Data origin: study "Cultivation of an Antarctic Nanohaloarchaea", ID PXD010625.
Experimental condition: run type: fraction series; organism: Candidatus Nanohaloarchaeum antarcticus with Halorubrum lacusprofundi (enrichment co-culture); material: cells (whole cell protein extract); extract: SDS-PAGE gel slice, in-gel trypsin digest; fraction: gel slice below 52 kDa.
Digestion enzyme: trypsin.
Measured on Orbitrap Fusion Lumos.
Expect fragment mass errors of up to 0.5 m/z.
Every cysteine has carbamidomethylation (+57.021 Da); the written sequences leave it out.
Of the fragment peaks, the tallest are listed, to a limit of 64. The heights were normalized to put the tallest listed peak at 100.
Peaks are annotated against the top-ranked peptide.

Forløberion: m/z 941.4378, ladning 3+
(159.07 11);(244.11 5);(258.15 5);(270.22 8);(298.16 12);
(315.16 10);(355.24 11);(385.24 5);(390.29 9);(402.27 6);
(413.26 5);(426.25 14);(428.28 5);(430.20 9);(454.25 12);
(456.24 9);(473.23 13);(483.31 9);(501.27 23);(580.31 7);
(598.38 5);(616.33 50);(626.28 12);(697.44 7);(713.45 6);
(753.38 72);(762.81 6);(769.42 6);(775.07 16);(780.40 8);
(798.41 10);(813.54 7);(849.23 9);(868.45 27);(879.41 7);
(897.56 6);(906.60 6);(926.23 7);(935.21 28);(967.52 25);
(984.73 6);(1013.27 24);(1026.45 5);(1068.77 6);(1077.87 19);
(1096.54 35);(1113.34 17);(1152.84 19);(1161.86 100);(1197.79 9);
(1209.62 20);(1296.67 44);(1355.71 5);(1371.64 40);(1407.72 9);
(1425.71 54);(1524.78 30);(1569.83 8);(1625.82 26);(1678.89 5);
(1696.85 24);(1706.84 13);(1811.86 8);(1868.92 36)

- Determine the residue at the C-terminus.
  R, arginine.

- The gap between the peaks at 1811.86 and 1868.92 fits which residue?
  That is a gap of 57.06, so it matches glycine (G) (residue mass 57.02).

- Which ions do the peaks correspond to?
  imm. W	159.07
b3	244.11
y4	390.29
a4	402.27
b9^2	428.28
b4	430.20
a5	473.23
b5-H2O	483.31
b5	501.27
b6-H2O	580.31
y6	616.33
y13^2	713.45
y7	753.38
y14^2	762.81
y23^3	775.07
b8-H2O	780.40
b8	798.41
y15^2	813.54
y16^2	849.23
y8	868.45
y17^2	906.60
y18^2	935.21
y9	967.52
y19^2	984.73
y20^2	1013.27
b21-H2O^2	1026.45
y21-H2O^2	1068.77
y21^2	1077.87
y10	1096.54
y22^2	1113.34
b23^2 or y23-H2O^2	1152.84
y23^2	1161.86
y11	1209.62
y12	1296.67
y13-H2O	1407.72
y13	1425.71
y14	1524.78
y15	1625.82
y16-H2O	1678.89
y16	1696.85
y17	1811.86
y18	1868.92

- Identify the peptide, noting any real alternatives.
  - GGEWAPAEGVGDATVESLEVDHPESGAR [confident]

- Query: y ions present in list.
  y4, y6, y7, y8, y9, y10, y11, y12, y13, y14, y15, y16, y17, y18, y19, y20, y21, y22 and y23.

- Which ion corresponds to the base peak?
  You are looking at y23^2 at m/z 1161.86, which corresponds to the last 23 residues (PAEGVGDATVESLEVDHPESGAR), charge 2+.